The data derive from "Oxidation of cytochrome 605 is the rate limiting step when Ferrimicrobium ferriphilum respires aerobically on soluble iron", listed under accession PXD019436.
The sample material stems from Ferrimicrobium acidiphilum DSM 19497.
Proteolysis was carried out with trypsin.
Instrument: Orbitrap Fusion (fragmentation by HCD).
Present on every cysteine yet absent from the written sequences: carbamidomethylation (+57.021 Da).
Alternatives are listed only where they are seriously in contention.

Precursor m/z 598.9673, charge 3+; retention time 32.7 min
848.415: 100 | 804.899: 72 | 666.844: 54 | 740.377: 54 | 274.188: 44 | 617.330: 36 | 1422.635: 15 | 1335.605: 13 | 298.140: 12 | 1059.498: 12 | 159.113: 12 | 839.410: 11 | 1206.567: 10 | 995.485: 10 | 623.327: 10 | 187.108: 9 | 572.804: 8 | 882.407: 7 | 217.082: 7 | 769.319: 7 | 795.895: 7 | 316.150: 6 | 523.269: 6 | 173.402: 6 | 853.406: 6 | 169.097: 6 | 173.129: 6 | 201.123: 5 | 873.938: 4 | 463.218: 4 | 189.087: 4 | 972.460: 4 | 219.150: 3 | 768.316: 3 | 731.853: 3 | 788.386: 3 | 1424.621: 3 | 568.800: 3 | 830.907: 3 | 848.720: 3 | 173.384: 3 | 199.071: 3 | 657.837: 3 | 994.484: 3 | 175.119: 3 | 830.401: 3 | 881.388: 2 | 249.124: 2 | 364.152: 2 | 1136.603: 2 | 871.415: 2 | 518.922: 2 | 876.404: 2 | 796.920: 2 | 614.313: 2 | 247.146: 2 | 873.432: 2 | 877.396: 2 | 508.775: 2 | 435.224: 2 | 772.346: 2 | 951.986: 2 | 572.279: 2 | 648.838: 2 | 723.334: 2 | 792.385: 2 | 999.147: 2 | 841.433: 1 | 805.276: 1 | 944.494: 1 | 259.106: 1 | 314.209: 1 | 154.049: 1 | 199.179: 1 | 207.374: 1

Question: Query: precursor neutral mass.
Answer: A neutral mass of 1793.880 Da follows from (m/z − 1.00728) × 3.

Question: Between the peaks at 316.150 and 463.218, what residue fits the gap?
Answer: Spacing 147.068 -> phenylalanine (F), residue mass 147.068.

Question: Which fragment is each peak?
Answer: y1 +R (175.12) | y2 +V (274.19) | y8^2 (523.27) | y9^2 +V (572.80) | y10^2 +T (623.33) | y11^2 +S (666.84) | y12^2 +F (740.38) | y13^2 +E (804.90) | y14^2 +S (848.42) | b2 +VS (187.11) | b3 +E (316.15) | b4 +F (463.22) | y11-H2O^2 (657.84) | y13-H2O^2 (795.90) | y14-H2O^2 (839.41) | b2-H2O (169.10) | b3-H2O (298.14) | a2 (159.11) | a4 (435.22) | int. TV-CO (173.13) | int. ST (189.09) | int. SE-H2O (199.07) | int. TV (201.12) | int. SE (217.08) | int. SEF (364.15)

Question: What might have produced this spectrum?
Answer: VSEFSTVEELREDVR (high)

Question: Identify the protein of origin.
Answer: Trigger factor (tig, A0A0D8FY46), residues 257 to 271.

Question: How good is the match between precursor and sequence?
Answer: We calculate m/z 598.9671, so the error is +0.3 ppm.

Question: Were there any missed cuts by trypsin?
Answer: Total missed: 1 (after R11).